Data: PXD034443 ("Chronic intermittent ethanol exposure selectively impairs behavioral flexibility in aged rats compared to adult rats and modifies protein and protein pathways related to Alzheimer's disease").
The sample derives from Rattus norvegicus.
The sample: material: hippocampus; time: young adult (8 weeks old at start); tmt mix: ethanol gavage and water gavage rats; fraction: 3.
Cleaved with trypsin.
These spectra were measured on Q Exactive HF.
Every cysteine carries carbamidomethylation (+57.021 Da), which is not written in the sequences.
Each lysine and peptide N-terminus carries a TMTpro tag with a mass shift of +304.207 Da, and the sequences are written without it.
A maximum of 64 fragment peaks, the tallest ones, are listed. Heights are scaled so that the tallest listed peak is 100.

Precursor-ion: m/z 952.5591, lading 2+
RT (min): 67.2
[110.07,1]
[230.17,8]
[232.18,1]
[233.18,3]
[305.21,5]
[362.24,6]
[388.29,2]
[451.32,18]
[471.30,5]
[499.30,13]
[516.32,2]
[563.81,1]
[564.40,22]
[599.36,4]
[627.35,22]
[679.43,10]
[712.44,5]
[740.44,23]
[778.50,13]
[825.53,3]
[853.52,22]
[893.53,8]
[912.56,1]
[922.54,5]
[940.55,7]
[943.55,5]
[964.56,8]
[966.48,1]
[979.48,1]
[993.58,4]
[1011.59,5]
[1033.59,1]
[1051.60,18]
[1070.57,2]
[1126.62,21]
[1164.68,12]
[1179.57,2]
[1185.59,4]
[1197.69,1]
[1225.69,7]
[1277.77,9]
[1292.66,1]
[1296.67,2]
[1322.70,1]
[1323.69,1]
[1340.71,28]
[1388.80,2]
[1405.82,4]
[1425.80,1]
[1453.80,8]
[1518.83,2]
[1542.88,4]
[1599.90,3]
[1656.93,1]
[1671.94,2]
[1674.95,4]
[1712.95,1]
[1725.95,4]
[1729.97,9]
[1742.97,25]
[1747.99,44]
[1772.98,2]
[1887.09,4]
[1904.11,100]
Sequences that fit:
* GHQLLSADVDIK - 99%
PTMs: only the fixed ones
Chemical formula: C72[13C]14H144N18[15N]4O25
Theoretical neutral mass: 1903.1024 Da
Intensity explained: 77%
Assigned peaks:
[110.07,1] <Imm-H>
[230.17,8] <unassigned>
[232.18,1] <unassigned>
[233.18,3] <unassigned>
[305.21,5] <whole tag>
[362.24,6] <b1>
[388.29,2] <unassigned>
[451.32,18] <y1>
[471.30,5] <a2>
[499.30,13] <b2>
[516.32,2] <unassigned>
[563.81,1] <b8(2+)>
[564.40,22] <y2>
[599.36,4] <a3>
[627.35,22] <b3>
[679.43,10] <y3>
[712.44,5] <a4>
[740.44,23] <b4>
[778.50,13] <y4>
[825.53,3] <a5>
[853.52,22] <b5>
[893.53,8] <y5>
[912.56,1] <a6>
[922.54,5] <b6-H2O>
[940.55,7] <b6>
[943.55,5] <parent-H2O(2+)>
[964.56,8] <y6>
[966.48,1] <unassigned>
[979.48,1] <unassigned>
[993.58,4] <b7-H2O>
[1011.59,5] <b7>
[1033.59,1] <y7-H2O>
[1051.60,18] <y7>
[1070.57,2] <unassigned>
[1126.62,21] <b8>
[1164.68,12] <y8>
[1179.57,2] <unassigned>
[1185.59,4] <unassigned>
[1197.69,1] <a9>
[1225.69,7] <b9>
[1277.77,9] <y9>
[1292.66,1] <unassigned>
[1296.67,2] <unassigned>
[1322.70,1] <b10-H2O>
[1323.69,1] <b10-NH3>
[1340.71,28] <b10>
[1388.80,2] <y10-NH3>
[1405.82,4] <y10>
[1425.80,1] <a11>
[1453.80,8] <b11>
[1518.83,2] <unassigned>
[1542.88,4] <y11>
[1599.90,3] <unassigned>
[1656.93,1] <unassigned>
[1671.94,2] <unassigned>
[1674.95,4] <unassigned>
[1712.95,1] <unassigned>
[1725.95,4] <unassigned>
[1729.97,9] <unassigned>
[1742.97,25] <unassigned>
[1747.99,44] <unassigned>
[1772.98,2] <unassigned>
[1887.09,4] <unassigned>
[1904.11,100] <parent>